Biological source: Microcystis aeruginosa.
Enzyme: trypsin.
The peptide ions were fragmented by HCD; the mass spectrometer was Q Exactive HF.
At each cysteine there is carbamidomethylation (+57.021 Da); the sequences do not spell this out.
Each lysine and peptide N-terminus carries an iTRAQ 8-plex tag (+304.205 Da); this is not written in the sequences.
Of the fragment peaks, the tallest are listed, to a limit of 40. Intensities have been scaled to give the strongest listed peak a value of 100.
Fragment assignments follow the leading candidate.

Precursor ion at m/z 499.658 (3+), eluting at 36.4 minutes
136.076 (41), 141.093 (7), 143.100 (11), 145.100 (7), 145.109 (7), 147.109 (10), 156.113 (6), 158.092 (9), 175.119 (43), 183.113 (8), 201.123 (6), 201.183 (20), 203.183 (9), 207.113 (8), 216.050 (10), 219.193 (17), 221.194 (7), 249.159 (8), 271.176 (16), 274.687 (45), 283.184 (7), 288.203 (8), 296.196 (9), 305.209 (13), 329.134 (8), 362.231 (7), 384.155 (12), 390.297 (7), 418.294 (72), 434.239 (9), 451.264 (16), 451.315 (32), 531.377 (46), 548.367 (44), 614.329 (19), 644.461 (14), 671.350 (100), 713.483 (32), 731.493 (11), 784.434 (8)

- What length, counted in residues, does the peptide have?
  Peptide length = 8 residues.

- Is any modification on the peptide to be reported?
  No, none to report.

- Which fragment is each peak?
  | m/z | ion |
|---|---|
| 418.294 | b1+ |
| 531.377 | b2+ |
| 274.687 | y2++ |
| 548.367 | y2+ |
| 451.315 | y1+ |
| 713.483 | b4-H2O+ |
| 644.461 | b3+ |
| 305.209 | whole tag |
| 731.493 | b4+ |
| 390.297 | a1+ |

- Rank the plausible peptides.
  LILSFAPK - confident, 99%